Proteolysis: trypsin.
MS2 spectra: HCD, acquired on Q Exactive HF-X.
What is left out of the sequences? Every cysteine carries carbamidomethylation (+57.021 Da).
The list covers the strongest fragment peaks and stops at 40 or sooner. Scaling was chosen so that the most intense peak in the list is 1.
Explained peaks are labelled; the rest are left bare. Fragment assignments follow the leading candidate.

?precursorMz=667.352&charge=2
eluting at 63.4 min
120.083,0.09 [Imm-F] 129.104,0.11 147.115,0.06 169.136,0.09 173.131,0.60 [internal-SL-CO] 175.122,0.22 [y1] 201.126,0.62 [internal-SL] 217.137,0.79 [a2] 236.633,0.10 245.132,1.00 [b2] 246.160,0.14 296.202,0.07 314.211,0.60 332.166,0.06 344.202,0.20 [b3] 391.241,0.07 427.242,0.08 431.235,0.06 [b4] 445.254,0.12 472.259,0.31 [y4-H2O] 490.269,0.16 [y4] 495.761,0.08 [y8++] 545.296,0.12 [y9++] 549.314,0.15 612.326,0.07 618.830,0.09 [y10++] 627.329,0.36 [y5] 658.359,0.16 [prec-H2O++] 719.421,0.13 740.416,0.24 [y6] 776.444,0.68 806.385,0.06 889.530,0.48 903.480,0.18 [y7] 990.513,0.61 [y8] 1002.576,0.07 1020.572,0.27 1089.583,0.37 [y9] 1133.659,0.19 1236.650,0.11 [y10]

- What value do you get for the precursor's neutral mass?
  Applying (m/z − 1.00728) × 2 yields 1332.689 Da.

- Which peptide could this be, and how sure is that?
  PFVSYIHSLDR - probable

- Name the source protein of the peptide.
  Pyridoxal phosphate homeostasis protein (BTBSAS_30107, A0A1D2LWJ8, Brochothrix thermosphacta), residues 90 to 100.